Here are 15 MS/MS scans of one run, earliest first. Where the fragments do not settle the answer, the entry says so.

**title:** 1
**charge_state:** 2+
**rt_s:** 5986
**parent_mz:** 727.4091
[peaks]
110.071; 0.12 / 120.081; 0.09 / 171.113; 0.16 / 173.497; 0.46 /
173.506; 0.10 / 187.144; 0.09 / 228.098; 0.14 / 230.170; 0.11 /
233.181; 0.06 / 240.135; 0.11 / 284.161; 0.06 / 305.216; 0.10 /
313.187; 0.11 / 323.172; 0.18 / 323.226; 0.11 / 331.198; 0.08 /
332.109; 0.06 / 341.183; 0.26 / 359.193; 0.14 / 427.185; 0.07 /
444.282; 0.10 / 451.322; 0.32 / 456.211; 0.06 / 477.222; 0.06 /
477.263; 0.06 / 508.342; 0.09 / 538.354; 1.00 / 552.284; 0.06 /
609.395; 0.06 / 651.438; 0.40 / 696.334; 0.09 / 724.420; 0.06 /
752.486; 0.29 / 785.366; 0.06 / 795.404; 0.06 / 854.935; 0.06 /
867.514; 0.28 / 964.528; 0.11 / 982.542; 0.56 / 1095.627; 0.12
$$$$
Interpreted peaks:
- 451.322: y1+
- 538.354: y2+
- 651.438: y3+
- 752.486: y4+
- 867.514: y5+
- 982.542: y6+
- 1095.627: y7+
- 171.113: b2+
- 359.193: b4+
- 964.528: y6-H2O+
- 240.135: b3-H2O+
- 341.183: b4-H2O+
- 785.366: b8-H2O+
- 331.198: a4+
- 332.109: DDT internal
- 305.216: tag ion
Assignment: IGSTIDDTISK(+304.21)
Confidence: secure, 99%
Calculated monoisotopic mass: 1452.7996 Da
Cleavages seen: 8 of 10
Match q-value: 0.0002

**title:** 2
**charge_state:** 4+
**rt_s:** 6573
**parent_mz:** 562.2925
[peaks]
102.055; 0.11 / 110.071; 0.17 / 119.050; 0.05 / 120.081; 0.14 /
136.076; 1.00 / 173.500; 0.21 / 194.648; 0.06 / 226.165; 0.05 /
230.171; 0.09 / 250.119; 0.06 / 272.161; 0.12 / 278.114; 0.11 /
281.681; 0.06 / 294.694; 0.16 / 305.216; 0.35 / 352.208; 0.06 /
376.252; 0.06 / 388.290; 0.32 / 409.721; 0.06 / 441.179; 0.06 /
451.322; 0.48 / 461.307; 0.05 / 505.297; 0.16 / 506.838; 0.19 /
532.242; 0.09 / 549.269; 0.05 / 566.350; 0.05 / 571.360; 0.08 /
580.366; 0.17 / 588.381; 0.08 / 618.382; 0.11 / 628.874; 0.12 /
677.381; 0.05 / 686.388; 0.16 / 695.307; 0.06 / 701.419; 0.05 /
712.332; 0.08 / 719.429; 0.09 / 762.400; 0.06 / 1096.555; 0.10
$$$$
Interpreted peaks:
- 451.322: y1+
- 226.165: y1++
- 580.366: y2+
- 506.838: y3++
- 571.360: y4++
- 628.874: y5++
- 686.388: y6++
- 272.161: b3+
- 549.269: b5+
- 712.332: b6+
- 281.681: y2-H2O++
- 677.381: y6-H2O++
- 532.242: b5-NH3+
- 695.307: b6-NH3+
- 250.119: YN-CO internal
- 278.114: YN internal
- 441.179: YNY internal
- 102.055: imm. E
- 136.076: imm. Y
- 305.216: tag ion
Assignment: TGLYNYYDDEK(+304.21)EK(+304.21)
Confidence: secure, 99%
Calculated monoisotopic mass: 2245.1400 Da
Cleavages seen: 9 of 12
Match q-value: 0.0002

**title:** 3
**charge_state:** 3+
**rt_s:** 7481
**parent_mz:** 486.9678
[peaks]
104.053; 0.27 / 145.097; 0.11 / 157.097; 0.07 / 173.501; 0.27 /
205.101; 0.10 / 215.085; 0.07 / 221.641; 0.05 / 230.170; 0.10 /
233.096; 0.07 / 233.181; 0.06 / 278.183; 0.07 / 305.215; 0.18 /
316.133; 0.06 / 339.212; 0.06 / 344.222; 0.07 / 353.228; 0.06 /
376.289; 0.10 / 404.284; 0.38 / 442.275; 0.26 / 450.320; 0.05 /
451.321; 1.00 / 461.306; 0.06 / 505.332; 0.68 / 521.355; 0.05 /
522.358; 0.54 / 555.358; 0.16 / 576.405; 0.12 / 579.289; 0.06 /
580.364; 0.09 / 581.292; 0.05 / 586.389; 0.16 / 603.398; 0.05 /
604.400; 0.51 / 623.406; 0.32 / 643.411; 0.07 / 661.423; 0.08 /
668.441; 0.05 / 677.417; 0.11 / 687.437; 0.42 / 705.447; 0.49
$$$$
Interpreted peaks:
- 451.321: y1+
- 522.358: y2+
- 623.406: y3+
- 404.284: b1+
- 505.332: b2+
- 604.400: b3+
- 705.447: b4+
- 586.389: b3-H2O+
- 687.437: b4-H2O+
- 376.289: a1+
- 576.405: a3+
- 205.101: TM-CO internal
- 215.085: TM-H2O internal
- 233.096: TM internal
- 104.053: imm. M
- 305.215: tag ion
Assignment: (+304.21)-VTVTMTAK(+304.21)
Confidence: secure, 99%
Calculated monoisotopic mass: 1457.8773 Da
Cleavages seen: 7 of 7
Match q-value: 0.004
Cleavage: one end was not made by the enzyme

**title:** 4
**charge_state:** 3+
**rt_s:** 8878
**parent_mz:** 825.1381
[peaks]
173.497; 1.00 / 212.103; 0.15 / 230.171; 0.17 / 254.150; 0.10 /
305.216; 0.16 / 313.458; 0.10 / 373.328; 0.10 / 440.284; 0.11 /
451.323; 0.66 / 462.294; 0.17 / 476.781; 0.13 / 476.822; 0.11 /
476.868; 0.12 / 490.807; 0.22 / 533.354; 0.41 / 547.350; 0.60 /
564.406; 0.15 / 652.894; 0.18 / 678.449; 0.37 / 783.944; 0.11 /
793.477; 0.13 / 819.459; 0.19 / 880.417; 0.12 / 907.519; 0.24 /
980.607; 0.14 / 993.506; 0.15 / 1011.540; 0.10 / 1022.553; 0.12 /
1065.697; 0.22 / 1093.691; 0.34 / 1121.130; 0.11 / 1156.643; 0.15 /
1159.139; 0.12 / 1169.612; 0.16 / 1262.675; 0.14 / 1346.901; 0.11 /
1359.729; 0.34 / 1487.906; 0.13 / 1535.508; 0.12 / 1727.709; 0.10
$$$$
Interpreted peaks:
- 451.323: y1+
- 564.406: y2+
- 678.449: y3+
- 793.477: y4+
- 907.519: y5+
- 1022.553: y6+
- 1169.612: y7+
- 462.294: b3++
- 980.607: b4+
- 490.807: b4++
- 1093.691: b5+
- 547.350: b5++
- 652.894: b7++
- 783.944: b9++
- 1065.697: a5+
- 819.459: prec-NH3+++
- 212.103: PN internal
- 305.216: tag ion
Assignment: (+304.21)-K(+304.21)GEGLPNFDNN(+0.98)NIK(+304.21)
Confidence: secure, 98%
Calculated monoisotopic mass: 2472.3794 Da
Cleavages seen: 10 of 13
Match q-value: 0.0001

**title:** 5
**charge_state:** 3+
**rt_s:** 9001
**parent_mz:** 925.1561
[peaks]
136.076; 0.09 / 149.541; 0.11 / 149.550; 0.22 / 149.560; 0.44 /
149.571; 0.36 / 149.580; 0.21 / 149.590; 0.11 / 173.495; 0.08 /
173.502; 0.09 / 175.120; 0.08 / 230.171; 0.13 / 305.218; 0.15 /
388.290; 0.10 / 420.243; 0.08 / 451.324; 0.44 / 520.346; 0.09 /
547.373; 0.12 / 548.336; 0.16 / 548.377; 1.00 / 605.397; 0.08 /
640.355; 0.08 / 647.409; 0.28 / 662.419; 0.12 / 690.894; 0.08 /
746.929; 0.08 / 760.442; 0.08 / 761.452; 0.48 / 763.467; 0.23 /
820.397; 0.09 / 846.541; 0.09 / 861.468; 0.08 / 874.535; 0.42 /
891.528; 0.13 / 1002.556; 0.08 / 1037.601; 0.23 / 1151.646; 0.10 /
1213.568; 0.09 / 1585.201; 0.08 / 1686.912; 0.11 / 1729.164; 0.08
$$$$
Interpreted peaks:
- 451.324: y1+
- 548.377: y2+
- 662.419: y3+
- 763.467: y4+
- 891.528: y5+
- 548.336: b3+
- 647.409: b4+
- 761.452: b5+
- 874.535: b6+
- 1037.601: b7+
- 1151.646: b8+
- 1002.556: y6-NH3+
- 520.346: a3+
- 846.541: a6+
- 136.076: imm. Y
- 305.218: tag ion
Assignment: (+304.21)-SGVVNIYNQDSC(+57.02)LQQTNPK(+304.21)
Confidence: secure, 99%
Calculated monoisotopic mass: 2772.4362 Da
Cleavages seen: 11 of 18
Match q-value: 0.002

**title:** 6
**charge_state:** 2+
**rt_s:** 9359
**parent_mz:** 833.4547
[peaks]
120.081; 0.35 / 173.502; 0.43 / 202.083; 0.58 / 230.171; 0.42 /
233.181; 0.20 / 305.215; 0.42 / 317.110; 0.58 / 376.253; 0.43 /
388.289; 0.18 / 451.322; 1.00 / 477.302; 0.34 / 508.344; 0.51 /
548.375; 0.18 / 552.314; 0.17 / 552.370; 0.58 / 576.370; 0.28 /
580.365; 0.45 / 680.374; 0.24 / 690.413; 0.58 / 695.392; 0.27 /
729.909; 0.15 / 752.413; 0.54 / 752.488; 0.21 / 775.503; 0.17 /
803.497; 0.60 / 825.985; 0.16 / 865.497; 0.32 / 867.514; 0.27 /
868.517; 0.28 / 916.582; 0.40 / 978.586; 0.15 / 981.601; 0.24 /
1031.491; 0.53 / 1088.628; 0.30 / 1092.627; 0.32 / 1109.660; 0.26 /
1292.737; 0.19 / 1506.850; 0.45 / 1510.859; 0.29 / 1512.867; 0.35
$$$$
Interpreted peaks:
- 451.322: y1+
- 552.370: y2+
- 752.488: y4+
- 867.514: y5+
- 202.083: b2+
- 317.110: b3+
- 305.215: tag ion
- 868.517: y5+ iso1
Assignment: NSDIQGALDSITK(+304.21)
Confidence: secure, 99%
Calculated monoisotopic mass: 1664.8906 Da
Cleavages seen: 6 of 12
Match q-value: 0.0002

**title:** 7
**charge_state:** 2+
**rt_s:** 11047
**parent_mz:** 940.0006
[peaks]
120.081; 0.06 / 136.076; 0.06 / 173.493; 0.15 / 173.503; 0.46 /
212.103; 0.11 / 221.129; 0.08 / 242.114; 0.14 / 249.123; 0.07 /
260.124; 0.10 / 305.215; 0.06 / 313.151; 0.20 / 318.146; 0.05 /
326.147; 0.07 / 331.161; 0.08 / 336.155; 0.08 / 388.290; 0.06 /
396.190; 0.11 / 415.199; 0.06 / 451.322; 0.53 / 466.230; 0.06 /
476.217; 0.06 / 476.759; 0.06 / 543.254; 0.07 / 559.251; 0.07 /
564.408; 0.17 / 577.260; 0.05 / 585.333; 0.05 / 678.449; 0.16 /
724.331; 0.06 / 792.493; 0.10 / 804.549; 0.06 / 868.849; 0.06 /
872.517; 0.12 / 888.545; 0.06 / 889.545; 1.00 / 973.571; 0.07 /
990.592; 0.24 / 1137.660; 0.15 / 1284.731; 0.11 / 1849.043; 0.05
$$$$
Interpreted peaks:
- 451.322: y1+
- 564.408: y2+
- 678.449: y3+
- 792.493: y4+
- 889.545: y5+
- 990.592: y6+
- 1137.660: y7+
- 1284.731: y8+
- 260.124: b3+
- 331.161: b4+
- 872.517: y5-NH3+
- 973.571: y6-NH3+
- 242.114: b3-H2O+
- 313.151: b4-H2O+
- 476.217: b5-H2O+
- 577.260: b6-H2O+
- 724.331: b7-H2O+
- 212.103: PN internal
- 221.129: TF-CO internal
- 249.123: TF internal
- 318.146: TAY-H2O internal
- 326.147: PNN internal
- 336.155: TAY internal
- 396.190: TFF internal
- 120.081: imm. F
- 136.076: imm. Y
- 305.215: tag ion
Assignment: TGTAYTFFTPNNIK(+304.21)
Confidence: secure, 99%
Calculated monoisotopic mass: 1877.9848 Da
Cleavages seen: 10 of 13
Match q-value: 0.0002

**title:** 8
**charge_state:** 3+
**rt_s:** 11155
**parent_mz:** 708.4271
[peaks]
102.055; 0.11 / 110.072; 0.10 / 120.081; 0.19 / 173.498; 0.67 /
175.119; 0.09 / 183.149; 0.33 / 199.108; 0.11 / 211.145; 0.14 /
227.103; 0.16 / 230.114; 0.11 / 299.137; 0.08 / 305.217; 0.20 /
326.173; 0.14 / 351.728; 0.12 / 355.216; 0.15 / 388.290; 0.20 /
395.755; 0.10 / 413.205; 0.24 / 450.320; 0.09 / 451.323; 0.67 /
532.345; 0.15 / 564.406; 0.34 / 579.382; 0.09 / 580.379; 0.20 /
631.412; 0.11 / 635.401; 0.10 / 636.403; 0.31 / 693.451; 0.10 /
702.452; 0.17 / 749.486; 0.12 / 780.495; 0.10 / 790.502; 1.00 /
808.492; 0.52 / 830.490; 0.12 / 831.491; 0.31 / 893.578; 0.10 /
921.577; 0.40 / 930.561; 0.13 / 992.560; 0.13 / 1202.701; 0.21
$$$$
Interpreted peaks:
- 451.323: y1+
- 564.406: y2+
- 693.451: y3+
- 790.502: y4+
- 395.755: y4++
- 992.560: y6+
- 1202.701: y8+
- 580.379: b2+
- 355.216: b3++
- 808.492: b4+
- 921.577: b5+
- 780.495: a4+
- 893.578: a5+
- 183.149: IP-CO internal
- 199.108: PE-CO internal
- 211.145: IP internal
- 227.103: PE internal
- 413.205: PISD internal
- 102.055: imm. E
- 120.081: imm. F
- 305.217: tag ion
Assignment: FK(+304.21)EVIPISDPELK(+304.21)
Confidence: secure, 99%
Calculated monoisotopic mass: 2122.2535 Da
Cleavages seen: 9 of 12
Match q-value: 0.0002

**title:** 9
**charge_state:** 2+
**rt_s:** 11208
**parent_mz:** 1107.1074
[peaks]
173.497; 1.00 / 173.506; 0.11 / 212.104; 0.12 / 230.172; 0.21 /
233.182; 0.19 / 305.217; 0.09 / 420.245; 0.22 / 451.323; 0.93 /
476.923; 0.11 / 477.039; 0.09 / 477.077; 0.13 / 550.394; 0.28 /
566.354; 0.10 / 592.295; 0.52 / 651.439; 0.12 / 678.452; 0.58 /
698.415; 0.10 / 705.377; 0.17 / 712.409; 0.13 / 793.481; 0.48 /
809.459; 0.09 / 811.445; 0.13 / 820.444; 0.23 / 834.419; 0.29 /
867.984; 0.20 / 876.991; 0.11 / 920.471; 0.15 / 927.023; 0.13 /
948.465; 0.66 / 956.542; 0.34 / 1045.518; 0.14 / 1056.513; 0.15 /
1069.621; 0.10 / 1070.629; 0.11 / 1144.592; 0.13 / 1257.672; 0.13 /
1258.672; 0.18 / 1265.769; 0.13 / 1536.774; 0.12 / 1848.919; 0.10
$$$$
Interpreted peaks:
- 451.323: y1+
- 550.394: y2+
- 678.452: y4+
- 793.481: y5+
- 956.542: y6+
- 1069.621: y7+
- 420.245: b1+
- 592.295: b3+
- 705.377: b4+
- 834.419: b5+
- 948.465: b6+
- 1045.518: b7+
- 1144.592: b8+
- 1257.672: b9+
- 920.471: a6+
- 212.104: NP internal
- 305.217: tag ion
- 1070.629: y7+ iso1
- 1258.672: b9+ iso1
Assignment: (+304.21)-DGDLENPVLYN(+0.98)GAVK(+304.21)
Confidence: secure, 99%
Calculated monoisotopic mass: 2212.1873 Da
Cleavages seen: 12 of 14
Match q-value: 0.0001

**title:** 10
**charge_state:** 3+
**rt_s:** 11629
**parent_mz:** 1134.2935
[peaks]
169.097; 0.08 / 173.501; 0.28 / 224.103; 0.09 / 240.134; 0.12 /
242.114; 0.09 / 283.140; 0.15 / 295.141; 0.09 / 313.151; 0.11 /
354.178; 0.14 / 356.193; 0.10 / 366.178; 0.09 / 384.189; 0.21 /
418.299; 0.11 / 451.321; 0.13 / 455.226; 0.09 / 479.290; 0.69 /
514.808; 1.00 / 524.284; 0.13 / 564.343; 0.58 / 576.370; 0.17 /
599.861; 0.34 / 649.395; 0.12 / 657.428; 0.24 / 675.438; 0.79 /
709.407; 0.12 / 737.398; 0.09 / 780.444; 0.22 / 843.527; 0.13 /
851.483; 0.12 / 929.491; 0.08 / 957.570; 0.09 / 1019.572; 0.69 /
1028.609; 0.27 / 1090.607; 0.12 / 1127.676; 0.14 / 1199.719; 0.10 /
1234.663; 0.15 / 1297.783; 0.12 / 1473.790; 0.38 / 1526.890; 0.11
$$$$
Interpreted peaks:
- 1127.676: y6+
- 564.343: y6++
- 599.861: y7++
Assignment: (+304.21)-EVTRDASILTIPMHFWALFYPK(+304.21)R at M+1
Confidence: uncertain, 45%

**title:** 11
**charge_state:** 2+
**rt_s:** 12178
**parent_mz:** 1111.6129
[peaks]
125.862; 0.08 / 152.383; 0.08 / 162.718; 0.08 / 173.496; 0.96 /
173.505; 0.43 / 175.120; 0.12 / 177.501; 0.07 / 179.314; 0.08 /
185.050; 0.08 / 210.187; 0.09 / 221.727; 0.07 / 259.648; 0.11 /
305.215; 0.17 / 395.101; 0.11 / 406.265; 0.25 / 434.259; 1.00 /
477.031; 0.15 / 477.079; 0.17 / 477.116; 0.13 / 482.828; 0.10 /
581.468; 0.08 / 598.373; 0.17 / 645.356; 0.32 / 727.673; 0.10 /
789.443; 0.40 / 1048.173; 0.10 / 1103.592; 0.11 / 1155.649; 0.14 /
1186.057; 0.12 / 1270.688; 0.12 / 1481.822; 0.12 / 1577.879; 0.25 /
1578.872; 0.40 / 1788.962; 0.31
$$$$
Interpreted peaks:
- 175.120: y1+
- 598.373: y6+
- 1155.649: y11+
- 1270.688: y12+
- 1577.879: y15+
- 789.443: y15++
- 1788.962: y17+
- 434.259: b1+
- 645.356: b3+
- 406.265: a1+
- 305.215: tag ion
- 1578.872: y15+ iso1
Assignment: (+304.21)-EPNPPIDEVIN(+0.98)TPGVVAR
Confidence: uncertain, 55%

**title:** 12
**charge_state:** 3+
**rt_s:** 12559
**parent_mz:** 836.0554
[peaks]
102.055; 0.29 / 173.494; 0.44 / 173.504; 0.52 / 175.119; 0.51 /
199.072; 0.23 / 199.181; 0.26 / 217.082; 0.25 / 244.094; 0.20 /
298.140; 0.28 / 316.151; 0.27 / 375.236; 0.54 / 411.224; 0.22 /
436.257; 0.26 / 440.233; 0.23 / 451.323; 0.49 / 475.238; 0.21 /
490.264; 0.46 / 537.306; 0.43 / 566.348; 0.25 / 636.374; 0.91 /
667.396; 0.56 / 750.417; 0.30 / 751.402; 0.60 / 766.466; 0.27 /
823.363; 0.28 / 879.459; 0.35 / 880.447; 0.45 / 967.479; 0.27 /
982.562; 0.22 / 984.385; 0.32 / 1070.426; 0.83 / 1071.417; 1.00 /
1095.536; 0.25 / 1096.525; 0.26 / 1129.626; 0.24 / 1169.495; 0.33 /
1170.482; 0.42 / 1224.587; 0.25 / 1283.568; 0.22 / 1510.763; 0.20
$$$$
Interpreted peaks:
- 175.119: y1+
- 375.236: y3+
- 490.264: y4+
- 823.363: y7+
- 1070.426: y9+
- 1169.495: y10+
- 436.257: b1+
- 537.306: b2+
- 636.374: b3+
- 751.402: b4+
- 880.447: b5+
- 967.479: b6+
- 1096.525: b7+
- 1224.587: b8+
- 199.072: ES-H2O internal
- 217.082: ES internal
- 298.140: TVN(+0.98)-H2O internal
- 316.151: TVN(+0.98) internal
- 102.055: imm. E
Assignment: (+304.21)-MTVN(+0.98)ESEQLVSC(+57.02)SMDDTVR
Confidence: favoured, 65%
Alternative assignments: (+304.21)-MTVNESEQ(+0.98)LVSC(+57.02)SMDDTVR, outside chance, 15%

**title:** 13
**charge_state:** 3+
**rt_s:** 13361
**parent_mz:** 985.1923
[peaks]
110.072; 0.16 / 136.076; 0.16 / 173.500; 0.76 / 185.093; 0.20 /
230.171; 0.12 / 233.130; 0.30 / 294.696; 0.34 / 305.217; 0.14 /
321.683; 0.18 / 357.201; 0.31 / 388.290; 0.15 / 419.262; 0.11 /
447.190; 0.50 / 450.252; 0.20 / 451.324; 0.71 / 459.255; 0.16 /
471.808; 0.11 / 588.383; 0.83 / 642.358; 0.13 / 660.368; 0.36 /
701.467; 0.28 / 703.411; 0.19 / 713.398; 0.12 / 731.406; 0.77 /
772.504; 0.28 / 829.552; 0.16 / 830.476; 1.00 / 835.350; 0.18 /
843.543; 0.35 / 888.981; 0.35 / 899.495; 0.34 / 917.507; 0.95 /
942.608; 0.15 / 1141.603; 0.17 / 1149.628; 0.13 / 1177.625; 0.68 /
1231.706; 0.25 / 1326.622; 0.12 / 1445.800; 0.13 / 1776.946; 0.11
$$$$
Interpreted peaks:
- 451.324: y1+
- 588.383: y2+
- 294.696: y2++
- 701.467: y3+
- 772.504: y4+
- 843.543: y5+
- 942.608: y6+
- 471.808: y6++
- 1231.706: y9+
- 1445.800: y11+
- 1776.946: y14+
- 888.981: y14++
- 419.262: b2+
- 660.368: b5+
- 731.406: b6+
- 830.476: b7+
- 917.507: b8+
- 1177.625: b10+
- 642.358: b5-H2O+
- 713.398: b6-H2O+
- 899.495: b8-H2O+
- 703.411: a6+
- 1149.628: a10+
- 185.093: SP internal
- 447.190: PSFN(+0.98) internal
- 110.072: imm. H
- 136.076: imm. Y
- 305.217: tag ion
Assignment: (+304.21)-GGPGSAVSPYPSFN(+0.98)VSSDVAALHK(+304.21)
Confidence: probable, 95%
Calculated monoisotopic mass: 2952.5478 Da
Cleavages seen: 14 of 23
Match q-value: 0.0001

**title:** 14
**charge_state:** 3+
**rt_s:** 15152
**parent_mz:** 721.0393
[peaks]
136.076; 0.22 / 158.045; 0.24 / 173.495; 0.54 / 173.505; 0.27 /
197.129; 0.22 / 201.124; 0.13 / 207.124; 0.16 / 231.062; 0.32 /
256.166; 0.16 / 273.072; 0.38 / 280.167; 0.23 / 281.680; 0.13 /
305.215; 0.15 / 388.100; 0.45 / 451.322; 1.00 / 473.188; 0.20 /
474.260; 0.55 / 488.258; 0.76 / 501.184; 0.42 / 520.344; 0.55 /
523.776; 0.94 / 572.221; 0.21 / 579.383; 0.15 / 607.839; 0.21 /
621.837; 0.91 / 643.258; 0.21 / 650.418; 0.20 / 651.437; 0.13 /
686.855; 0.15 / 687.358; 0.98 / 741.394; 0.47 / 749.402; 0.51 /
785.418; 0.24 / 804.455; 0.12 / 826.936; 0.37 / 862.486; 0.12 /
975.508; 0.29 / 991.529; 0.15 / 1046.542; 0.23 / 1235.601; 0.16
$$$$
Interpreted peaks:
- 741.394: b3+
- 975.508: b5+
- 488.258: b5++
- 1046.542: b6+
- 523.776: b6++
- 621.837: b8++
- 687.358: b9++
- 785.418: b11++
- 826.936: b12-H2O++
- 136.076: imm. Y
- 305.215: tag ion
Assignment: (+304.21)-YIC(+57.02)PHAPVMPVTLNMN
Confidence: favoured, 65%

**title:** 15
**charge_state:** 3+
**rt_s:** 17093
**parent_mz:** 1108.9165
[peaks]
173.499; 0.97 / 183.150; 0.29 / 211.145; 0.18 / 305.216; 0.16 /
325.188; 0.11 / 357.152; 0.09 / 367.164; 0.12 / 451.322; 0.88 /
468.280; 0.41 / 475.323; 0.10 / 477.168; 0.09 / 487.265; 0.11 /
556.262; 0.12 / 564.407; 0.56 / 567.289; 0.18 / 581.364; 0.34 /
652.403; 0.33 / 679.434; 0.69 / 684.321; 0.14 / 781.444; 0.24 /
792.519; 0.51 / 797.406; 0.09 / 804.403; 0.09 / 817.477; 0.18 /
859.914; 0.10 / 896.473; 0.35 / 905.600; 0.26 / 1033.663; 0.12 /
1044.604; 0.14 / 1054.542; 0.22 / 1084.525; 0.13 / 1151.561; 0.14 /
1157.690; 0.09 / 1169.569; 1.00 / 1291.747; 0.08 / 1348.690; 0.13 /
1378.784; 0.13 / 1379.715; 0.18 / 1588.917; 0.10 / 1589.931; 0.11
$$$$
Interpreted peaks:
- 487.265: y5+
- 1348.690: y14+
- 475.323: b2+
- 817.477: b6+
- 1044.604: b8+
- 1157.690: b9+
- 305.216: tag ion
Assignment: (+304.21)-VALGDGVQLPPGDYSTTPGGTLFSTTPGGTR at M+1
Confidence: uncertain, 60%

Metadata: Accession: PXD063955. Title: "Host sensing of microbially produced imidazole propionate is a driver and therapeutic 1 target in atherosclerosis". Taxon: Mus musculus. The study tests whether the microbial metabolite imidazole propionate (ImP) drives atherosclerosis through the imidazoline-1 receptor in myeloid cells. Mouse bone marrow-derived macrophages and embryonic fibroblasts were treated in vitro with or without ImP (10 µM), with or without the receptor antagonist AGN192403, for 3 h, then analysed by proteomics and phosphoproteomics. enzyme=trypsin. Data were collected with HCD fragmentation on Orbitrap Fusion.